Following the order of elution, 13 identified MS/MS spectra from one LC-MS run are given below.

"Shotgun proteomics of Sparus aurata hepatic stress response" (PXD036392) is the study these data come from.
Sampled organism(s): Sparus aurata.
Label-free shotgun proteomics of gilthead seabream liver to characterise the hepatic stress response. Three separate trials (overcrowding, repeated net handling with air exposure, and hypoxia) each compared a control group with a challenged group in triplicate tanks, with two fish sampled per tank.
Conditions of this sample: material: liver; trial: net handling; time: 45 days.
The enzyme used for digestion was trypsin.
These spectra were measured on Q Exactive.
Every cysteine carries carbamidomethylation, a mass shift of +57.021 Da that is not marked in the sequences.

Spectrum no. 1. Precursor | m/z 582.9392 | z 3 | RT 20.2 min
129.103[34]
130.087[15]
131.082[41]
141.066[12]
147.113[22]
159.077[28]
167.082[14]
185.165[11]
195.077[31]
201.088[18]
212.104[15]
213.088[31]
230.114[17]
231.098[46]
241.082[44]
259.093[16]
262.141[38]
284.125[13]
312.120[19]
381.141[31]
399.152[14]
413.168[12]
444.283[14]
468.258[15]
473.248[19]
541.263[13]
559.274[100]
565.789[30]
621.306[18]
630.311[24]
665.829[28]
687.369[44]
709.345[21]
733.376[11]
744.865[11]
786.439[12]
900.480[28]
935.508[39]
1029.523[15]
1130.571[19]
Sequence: EEASAETENVKPAEDK
ID confidence: 99%
Monoisotopic mass: 1745.7956 Da; Mass error: +0.1 ppm; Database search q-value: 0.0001
What each peak is: y1 at 147.113, y2 at 262.141, y5 at 559.274, y6 at 687.369, y7 at 786.439, y8 at 900.480, y9 at 1029.523, y10 at 1130.571, y10^2 at 565.789, y11^2 at 630.311, y12^2 at 665.829, y13^2 at 709.345, y14^2 at 744.865, b2 at 259.093, y1-18 at 129.103, y1-17 at 130.087, y5-18 at 541.263, y11-18^2 at 621.306, b2-18 at 241.082, b3-18 at 312.120, b4-18 at 399.152, a2 at 231.098, int(AS-28) at 131.082, int(AS-18) at 141.066, int(AS) at 159.077, int(EA) at 201.088, int(ASA-18) at 212.104, int(ASA) at 230.114, int(PAED) at 413.168

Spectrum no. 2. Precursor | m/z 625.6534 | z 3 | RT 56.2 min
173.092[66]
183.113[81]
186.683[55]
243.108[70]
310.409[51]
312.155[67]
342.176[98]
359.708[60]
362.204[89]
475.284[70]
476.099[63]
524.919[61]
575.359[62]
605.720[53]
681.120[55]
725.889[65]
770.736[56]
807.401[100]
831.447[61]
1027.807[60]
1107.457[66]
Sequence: NQVTAVTADGSEQVINTK
ID confidence: 90%
Monoisotopic mass: 1873.9381 Da; Mass error: +0.1 ppm; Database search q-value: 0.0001
What each peak is: y3 at 362.204, y4 at 475.284, y7 at 831.447, b2 at 243.108, b3 at 342.176, y3-17^2 at 173.092

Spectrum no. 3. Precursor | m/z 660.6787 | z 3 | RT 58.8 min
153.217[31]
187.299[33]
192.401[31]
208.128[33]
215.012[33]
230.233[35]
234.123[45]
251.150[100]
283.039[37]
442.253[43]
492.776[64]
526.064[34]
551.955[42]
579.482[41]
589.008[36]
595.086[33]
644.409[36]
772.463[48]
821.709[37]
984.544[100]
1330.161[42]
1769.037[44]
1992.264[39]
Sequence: LHYESPAPTPDQIDRLK
ID confidence: 90%
Monoisotopic mass: 1979.0112 Da; Mass error: +1.5 ppm; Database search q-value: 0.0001
What each peak is: y5 at 644.409, y6 at 772.463, y8 at 984.544, y8^2 at 492.776, b2 at 251.150

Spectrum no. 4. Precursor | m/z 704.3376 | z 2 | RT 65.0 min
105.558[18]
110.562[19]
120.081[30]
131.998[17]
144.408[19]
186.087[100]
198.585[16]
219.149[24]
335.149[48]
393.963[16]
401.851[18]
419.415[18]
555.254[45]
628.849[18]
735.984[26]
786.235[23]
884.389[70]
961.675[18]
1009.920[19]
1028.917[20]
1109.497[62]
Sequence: ANIPQSFTVDCR
ID confidence: 90%
Monoisotopic mass: 1406.6612 Da; Mass error: -0.4 ppm; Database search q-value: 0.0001
What each peak is: y2 at 335.149, y7 at 884.389, y9 at 1109.497, y9^2 at 555.254, b2 at 186.087, Imm-F at 120.081

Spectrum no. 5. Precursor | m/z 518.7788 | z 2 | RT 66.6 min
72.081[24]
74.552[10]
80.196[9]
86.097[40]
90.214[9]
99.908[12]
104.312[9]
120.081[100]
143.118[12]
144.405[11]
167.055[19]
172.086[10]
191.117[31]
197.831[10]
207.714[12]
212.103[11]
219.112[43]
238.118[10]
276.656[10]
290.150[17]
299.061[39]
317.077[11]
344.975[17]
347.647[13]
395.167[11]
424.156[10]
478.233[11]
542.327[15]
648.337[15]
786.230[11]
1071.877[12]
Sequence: FAAVGIMAEK
ID confidence: 90%
Monoisotopic mass: 1035.5423 Da; Mass error: +0.7 ppm; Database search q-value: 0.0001
What each peak is: y4 at 478.233, y6 at 648.337, b2 at 219.112, b3 at 290.150, a2 at 191.117, Imm-V at 72.081, Imm-L/I at 86.097, Imm-F at 120.081

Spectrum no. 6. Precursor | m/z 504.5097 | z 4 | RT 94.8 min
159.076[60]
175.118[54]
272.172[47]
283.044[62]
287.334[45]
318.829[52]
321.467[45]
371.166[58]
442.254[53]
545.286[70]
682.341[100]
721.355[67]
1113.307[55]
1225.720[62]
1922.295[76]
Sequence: TGSVTKPDWTFLHCLPR
ID confidence: 90%
Monoisotopic mass: 2014.0095 Da; Mass error: +0.1 ppm; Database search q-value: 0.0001
What each peak is: y1 at 175.118, y2 at 272.172, y4 at 545.286, y5 at 682.341, y11^2 at 721.355, b2 at 159.076

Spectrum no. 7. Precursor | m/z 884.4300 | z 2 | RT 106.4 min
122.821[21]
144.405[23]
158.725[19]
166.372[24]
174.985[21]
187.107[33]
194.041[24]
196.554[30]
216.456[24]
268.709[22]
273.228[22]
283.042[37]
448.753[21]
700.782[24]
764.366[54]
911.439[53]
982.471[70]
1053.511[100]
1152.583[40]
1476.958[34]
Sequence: SVNPSMVAAFGACSLTR
ID confidence: 90%
Monoisotopic mass: 1766.8444 Da; Mass error: +0.6 ppm; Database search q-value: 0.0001
What each peak is: y7 at 764.366, y8 at 911.439, y9 at 982.471, y10 at 1053.511, y11 at 1152.583, b2 at 187.107

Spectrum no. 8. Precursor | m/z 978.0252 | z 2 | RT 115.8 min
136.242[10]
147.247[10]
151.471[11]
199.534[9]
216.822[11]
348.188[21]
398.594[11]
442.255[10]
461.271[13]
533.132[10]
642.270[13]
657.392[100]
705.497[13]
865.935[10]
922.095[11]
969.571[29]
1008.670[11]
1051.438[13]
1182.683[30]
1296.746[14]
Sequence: GTGDETVLNVAQIPVISNK
ID confidence: 90%
Monoisotopic mass: 1954.0371 Da; Mass error: -0.7 ppm; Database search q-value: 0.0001
What each peak is: y3 at 348.188, y4 at 461.271, y6 at 657.392, y9 at 969.571, y11 at 1182.683, b7-18 at 642.270

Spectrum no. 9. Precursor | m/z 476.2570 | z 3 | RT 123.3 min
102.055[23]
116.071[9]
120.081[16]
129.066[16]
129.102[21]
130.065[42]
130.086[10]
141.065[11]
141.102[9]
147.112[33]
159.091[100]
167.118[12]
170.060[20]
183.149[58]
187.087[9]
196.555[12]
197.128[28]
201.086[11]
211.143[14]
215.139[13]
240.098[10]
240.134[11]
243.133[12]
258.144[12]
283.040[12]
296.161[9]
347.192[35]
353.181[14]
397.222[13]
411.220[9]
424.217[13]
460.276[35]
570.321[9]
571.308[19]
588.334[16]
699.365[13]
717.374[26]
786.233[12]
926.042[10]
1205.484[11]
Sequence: ELAPIWEQLAEK
ID confidence: 99%
Monoisotopic mass: 1425.7504 Da; Mass error: -0.8 ppm; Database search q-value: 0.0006
What each peak is: y1 at 147.112, y3 at 347.192, y4 at 460.276, y5 at 588.334, y6 at 717.374, b2 at 243.133, b4 at 411.220, y1-18 at 129.102, y1-17 at 130.086, y2-18 at 258.144, y5-18 at 570.321, y5-17 at 571.308, y6-18 at 699.365, b3-18 at 296.161, a1 at 102.055, a2 at 215.139, int(PI-28) at 183.149, int(AE) at 201.086, int(PI) at 211.143, int(PIW) at 397.222, Imm-W at 159.091

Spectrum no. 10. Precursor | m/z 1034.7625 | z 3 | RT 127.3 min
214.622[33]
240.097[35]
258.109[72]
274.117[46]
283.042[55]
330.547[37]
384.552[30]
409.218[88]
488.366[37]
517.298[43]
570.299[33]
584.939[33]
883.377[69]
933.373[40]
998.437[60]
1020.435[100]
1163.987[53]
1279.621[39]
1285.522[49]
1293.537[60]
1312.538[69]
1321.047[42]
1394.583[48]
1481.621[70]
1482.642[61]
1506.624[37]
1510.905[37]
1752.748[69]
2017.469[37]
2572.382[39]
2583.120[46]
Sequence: STSWADETDDLEGDVSTSWHTEEDSFR
ID confidence: 90%
Monoisotopic mass: 3101.2646 Da; Mass error: +0.3 ppm; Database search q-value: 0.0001
What each peak is: y3 at 409.218, y7 at 883.377, y8 at 1020.435, y10 at 1293.537, y11 at 1394.583, y12 at 1481.621, y15 at 1752.748, y22^2 at 1285.522, y23^2 at 1321.047, y23-17^2 at 1312.538, b3-18 at 258.109, int(SW) at 274.117

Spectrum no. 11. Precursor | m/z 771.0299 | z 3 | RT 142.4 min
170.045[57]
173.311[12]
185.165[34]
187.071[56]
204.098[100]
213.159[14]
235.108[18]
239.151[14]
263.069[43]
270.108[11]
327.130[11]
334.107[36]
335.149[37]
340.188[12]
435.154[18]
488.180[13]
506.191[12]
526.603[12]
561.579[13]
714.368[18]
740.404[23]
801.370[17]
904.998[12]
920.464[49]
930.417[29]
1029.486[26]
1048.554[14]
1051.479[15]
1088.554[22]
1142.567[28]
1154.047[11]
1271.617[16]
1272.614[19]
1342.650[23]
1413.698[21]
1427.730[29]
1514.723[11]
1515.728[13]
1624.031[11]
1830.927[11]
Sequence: M(ox)DATAAELVEERDTALDFLGQ
ID confidence: 90%
Monoisotopic mass: 2310.0686 Da; Mass error: -0.3 ppm; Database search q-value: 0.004
What each peak is: y2 at 204.098, b2 at 263.069, b3 at 334.107, b4 at 435.154, b5 at 506.191, y2-17 at 187.071, b3-64 at 270.108, b5-18 at 488.180

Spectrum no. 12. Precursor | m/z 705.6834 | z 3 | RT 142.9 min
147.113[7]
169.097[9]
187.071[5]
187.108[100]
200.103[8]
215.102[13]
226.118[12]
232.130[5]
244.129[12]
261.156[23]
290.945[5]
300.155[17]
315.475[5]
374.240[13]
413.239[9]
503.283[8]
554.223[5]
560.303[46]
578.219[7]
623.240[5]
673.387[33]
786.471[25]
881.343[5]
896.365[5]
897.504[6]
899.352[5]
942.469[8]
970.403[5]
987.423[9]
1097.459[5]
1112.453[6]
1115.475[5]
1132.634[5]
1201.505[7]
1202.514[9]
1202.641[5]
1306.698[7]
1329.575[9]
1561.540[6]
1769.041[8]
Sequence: DVQDDVHSSFAQLLGELNK
ID confidence: 99%
Monoisotopic mass: 2114.0280 Da; Mass error: +0.2 ppm; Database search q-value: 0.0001
What each peak is: y1 at 147.113, y2 at 261.156, y3 at 374.240, y4 at 503.283, y5 at 560.303, y6 at 673.387, y7 at 786.471, y10 at 1132.634, y12 at 1306.698, b2 at 215.102, b11 at 1201.505, b12 at 1329.575, y2-17 at 244.129, y8-17 at 897.504, y11-17 at 1202.641, b10-18 at 1112.453, a2 at 187.108, int(GE) at 187.071, int(AQ) at 200.103, int(LGE) at 300.155, int(LLGE) at 413.239, b11 M+1 at 1202.514

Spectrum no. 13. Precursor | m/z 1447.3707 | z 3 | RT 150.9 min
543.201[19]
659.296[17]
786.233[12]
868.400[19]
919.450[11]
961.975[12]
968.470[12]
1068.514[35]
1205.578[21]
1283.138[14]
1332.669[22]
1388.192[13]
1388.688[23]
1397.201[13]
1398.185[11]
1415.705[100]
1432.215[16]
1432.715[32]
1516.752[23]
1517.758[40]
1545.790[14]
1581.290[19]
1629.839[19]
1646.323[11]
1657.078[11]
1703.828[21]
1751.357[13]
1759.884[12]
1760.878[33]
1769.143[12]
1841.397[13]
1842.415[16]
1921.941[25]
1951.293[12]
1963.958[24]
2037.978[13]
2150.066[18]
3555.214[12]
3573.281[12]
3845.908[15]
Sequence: VQGMGWYLDEANLAQVSTNILDYELTPLHTVYQEICR
ID confidence: 90%
Monoisotopic mass: 4339.0929 Da; Mass error: -0.6 ppm; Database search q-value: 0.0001
What each peak is: y6 at 868.400, y8 at 1068.514, y9 at 1205.578, y11 at 1415.705, y12 at 1516.752, y13 at 1629.839, y15 at 1921.941, y17 at 2150.066, y21^2 at 1283.138, y22^2 at 1332.669, y24^2 at 1432.215, y26^2 at 1545.790, y27^2 at 1581.290, y30^2 at 1759.884, y31^2 at 1841.397, b6 at 659.296, y23-17^2 at 1388.192, y30-17^2 at 1751.357, y23-17^2 M+1 at 1388.688, y24^2 M+1 at 1432.715, y12 M+1 at 1517.758